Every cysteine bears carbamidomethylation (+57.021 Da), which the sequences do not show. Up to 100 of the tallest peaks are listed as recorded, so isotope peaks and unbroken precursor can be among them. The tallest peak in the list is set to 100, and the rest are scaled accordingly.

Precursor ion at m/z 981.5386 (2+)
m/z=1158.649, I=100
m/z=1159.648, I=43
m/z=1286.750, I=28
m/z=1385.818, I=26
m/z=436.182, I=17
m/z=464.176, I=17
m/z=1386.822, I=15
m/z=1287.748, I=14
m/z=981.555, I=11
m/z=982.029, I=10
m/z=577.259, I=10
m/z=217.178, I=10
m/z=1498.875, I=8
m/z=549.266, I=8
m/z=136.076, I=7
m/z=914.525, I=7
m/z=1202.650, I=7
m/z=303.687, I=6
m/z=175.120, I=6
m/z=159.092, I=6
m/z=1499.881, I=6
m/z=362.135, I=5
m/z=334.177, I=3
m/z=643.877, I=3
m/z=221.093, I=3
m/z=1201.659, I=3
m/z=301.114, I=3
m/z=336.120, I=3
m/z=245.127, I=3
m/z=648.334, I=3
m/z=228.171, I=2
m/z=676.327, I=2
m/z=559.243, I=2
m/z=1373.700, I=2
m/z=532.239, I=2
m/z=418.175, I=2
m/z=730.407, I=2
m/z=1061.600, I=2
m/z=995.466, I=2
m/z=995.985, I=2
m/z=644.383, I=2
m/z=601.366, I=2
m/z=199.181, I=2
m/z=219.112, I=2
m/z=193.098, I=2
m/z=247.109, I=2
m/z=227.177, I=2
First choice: GADGYIVKPFAIEELLAR [high]
Theoretical neutral mass: 1961.0622 Da
Precursor error: +0.2 ppm
Share of listed intensity explained: 84%
Backbone bonds with an ion: 10 of 17
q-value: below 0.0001
Measured neutral mass: 1961.063 Da
Order not fixed by the main ion series: G1-G4, A11-I12, E14-A17
Fragment annotation: 175.120 [y1]; 601.366 [y5]; 730.407 [y6]; 914.525 [y8]; 1061.600 [y9]; 1158.649 [y10]; 1286.750 [y11]; 643.877 [y11++]; 1385.818 [y12]; 1498.875 [y13]; 301.114 [b4]; 464.176 [b5]; 577.259 [b6]; 676.327 [b7]; 559.243 [b6-H2O]; 436.182 [a5]; 549.266 [a6]; 648.334 [a7]; 193.098 [internal-GY-CO]; 199.181 [internal-LL-CO]; 219.112 [internal-FA]; 221.093 [internal-GY]; 227.177 [internal-LL]; 228.171 [internal-VK]; 245.127 [internal-PF]; 334.177 [internal-GYI]; 336.120 [internal-DGY]; 136.076 [imm(Y)]; 644.383 [y11++ iso1]; 1159.648 [y10 iso1]; 1287.748 [y11 iso1]; 1386.822 [y12 iso1]; 1499.881 [y13 iso1]

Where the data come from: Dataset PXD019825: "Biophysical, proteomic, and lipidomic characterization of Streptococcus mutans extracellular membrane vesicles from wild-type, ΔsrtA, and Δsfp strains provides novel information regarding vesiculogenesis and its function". The sample analysed here came from Streptococcus mutans serotype C. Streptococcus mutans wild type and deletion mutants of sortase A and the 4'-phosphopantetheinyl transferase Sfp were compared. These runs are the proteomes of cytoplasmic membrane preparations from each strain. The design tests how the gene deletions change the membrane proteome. The sample: material: cytoplasmic membrane; medium: Terleckyj defined medium; genotype: wild type. Proteins were subjected to digestion with trypsin. Measured on Q Exactive HF.